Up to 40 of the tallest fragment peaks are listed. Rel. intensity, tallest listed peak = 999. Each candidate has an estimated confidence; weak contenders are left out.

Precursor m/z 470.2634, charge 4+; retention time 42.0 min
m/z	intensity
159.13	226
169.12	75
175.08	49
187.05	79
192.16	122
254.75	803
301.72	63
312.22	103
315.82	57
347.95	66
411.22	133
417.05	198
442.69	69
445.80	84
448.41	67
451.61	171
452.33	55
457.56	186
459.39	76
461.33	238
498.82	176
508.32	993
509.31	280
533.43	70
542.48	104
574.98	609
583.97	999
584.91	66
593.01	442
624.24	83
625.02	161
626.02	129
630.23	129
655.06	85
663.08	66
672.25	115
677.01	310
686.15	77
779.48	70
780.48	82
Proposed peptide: [TMTpro]-TSHPVVASTWPVHR
Posterior probability: 99%
Alternative assignments: none
Formula: C79[13C]7H133N23[15N]2O22; Theoretical neutral mass: 1877.0233 Da; Precursor mass error: +0.7 ppm; Matched intensity: 67%; Taxon: Homo sapiens; Measured neutral mass: 1877.024 Da; Order not shown by the fragments: T1-H3, P4-A7
Fragment matches:
  175.08 y1
  312.22 y2
  411.22 y3
  508.32 y4
  254.75 y4++
  347.95 y5++
  625.02 y11++
  417.05 y11+++
  630.23 b3
  315.82 b3++
  498.82 b7++
  542.48 b8++
  593.01 b9++
  686.15 b10++
  533.43 b8-H2O++
  583.97 b9-H2O++
  677.01 b10-H2O++
  159.13 imm. W
  509.31 y4 iso1

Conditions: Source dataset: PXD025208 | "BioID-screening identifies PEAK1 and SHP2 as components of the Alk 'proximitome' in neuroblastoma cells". The sample analysed here came from Homo sapiens. Recorded for this sample: strain: neuroblastoma cell line expressing inducible ALK-BirA*; material: cells; extract: streptavidin pull-down of biotinylated proteins. The proteins had been digested by trypsin. Acquisition details: instrument Orbitrap Fusion Lumos, fragmentation CID. MS2 resolution: low (0.5 m/z tolerance).